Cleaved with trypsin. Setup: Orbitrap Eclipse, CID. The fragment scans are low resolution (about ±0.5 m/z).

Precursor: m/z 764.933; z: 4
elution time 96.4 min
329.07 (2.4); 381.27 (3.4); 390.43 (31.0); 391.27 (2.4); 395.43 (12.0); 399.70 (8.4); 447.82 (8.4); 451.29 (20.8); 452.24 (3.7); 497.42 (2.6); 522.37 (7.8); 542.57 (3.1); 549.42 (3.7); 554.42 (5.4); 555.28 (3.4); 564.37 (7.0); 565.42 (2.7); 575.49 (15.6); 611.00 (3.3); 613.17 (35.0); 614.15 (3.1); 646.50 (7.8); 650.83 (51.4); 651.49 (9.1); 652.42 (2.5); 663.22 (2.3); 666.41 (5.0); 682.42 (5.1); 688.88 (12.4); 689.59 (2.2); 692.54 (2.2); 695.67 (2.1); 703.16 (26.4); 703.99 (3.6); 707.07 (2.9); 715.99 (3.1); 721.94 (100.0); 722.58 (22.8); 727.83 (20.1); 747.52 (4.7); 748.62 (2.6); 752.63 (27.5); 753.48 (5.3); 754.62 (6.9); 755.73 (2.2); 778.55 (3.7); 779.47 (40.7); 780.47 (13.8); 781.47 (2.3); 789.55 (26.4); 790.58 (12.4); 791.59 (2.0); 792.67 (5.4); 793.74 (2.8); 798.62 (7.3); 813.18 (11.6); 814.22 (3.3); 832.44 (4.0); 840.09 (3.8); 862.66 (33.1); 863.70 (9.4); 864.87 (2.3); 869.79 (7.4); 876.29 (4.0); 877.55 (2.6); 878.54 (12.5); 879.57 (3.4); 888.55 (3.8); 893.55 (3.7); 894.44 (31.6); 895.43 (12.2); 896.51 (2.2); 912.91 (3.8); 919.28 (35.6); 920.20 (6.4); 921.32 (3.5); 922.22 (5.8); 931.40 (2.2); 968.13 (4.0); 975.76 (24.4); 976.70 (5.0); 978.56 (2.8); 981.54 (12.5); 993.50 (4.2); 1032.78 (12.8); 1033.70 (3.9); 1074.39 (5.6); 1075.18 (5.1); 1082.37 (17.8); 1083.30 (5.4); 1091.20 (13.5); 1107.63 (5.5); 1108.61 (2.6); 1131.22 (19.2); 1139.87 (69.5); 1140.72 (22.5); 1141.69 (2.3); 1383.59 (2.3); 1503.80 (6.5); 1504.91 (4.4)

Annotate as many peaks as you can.
- y1 +K[TMTpro], 451.29
- y2 +A, 522.37
- y3 +C[Carbamidomethyl], 682.42
- y4 +P, 779.47
- y4^2+, 390.43
- y5 +D, 894.44
- y5^2+, 447.82
- y6 +V, 993.50
- y7 +N, 1107.63
- b10^2+, 727.83
- b12^2+ +GL, 813.18
- b13^2+ +V, 862.66
- b14^2+ +L, 919.28
- b15^2+ +I, 975.76
- b16^2+ +N, 1032.78
- b17^2+ +V, 1082.37
- b18^2+ +D, 1139.87
- y4 M+1, 780.47
- y5 M+1, 895.43
- y7 M+1, 1108.61

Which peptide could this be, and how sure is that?
[TMTpro]-FALNHPELVEGLVLINVDPC[Carbamidomethyl]AK[TMTpro]
Confidence in the match: 0.99

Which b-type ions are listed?
b10, b12, b13, b14, b15, b16, b17 and b18.

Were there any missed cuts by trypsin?
Zero.